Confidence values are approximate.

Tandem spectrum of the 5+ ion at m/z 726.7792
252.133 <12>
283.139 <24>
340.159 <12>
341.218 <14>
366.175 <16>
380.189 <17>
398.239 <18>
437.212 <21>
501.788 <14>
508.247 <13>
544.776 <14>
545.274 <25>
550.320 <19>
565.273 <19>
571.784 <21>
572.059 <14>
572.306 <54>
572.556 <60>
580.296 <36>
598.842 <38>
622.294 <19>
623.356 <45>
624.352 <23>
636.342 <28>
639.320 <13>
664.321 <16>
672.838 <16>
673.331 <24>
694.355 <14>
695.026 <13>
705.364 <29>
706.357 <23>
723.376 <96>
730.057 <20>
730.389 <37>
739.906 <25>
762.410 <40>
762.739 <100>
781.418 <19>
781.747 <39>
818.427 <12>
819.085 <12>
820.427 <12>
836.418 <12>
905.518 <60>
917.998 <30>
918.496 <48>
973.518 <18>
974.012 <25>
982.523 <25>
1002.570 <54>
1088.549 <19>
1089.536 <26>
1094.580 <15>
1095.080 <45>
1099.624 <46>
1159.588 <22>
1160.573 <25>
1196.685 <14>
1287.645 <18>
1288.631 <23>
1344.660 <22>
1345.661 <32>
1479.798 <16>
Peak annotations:
252.133 → int(PPG)
283.139 → int(PQG)
340.159 → int(PGNA)
341.218 → y3
366.175 → int(PPGN)
398.239 → y4
437.212 → int(PPGNA)
501.788 → y10^2+
544.776 → b11^2+
550.320 → y11^2+
565.273 → int(PPGNAQ)
571.784 → b12-NH3^2+
580.296 → b12^2+
598.842 → y12^2+
623.356 → y6
636.342 → b6
664.321 → b14-NH3^2+
672.838 → b14^2+
705.364 → b7-H2O
706.357 → b7-NH3
723.376 → b7
730.389 → y22^3+
739.906 → y15^2+
762.739 → y23^3+
781.747 → y24^3+
820.427 → b8
905.518 → y9
918.496 → y19^2+
974.012 → y20-NH3^2+
982.523 → y20^2+
1002.570 → y10
1088.549 → b11
1095.080 → y22^2+
1099.624 → y11
1159.588 → b12
1196.685 → y12
1287.645 → b13
1344.660 → b14
1345.661 → b14 iso1
What it could be:
#1 KPQGPQSPPGNAQGPPQQGGN[+0.9840]KPQGPPPPGKPQGPPK [40%]
#2 KPQGPQSPPGNAQGPPQQGGNKPQGPPPPGKPQGPPK as its M+1 isotope [25%]
#3 KPQGPQSPPGNAQGPPQQ[+0.9840]GGNKPQGPPPPGKPQGPPK [15%]
#4 KPQGPQSPPGNAQGPPQQGGNKPQ[+0.9840]GPPPPGKPQGPPK [15%]
Protein: Uncharacterized protein (LOC695018, A0A5F8A3D5)
Position in protein: 46-82
Taxon: Macaca mulatta

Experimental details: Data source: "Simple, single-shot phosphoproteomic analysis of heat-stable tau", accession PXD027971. Species in the dataset: Macaca mulatta and Rattus norvegicus. Conditions of this sample: material: dorsolateral prefrontal cortex; time: 19.5 years of age; age group: aged, low tau phosphorylation; extract: heat-stable fraction, TiO2 phosphopeptide enrichment. The peptides result from digestion with trypsin. For these measurements the instrument was Q Exactive.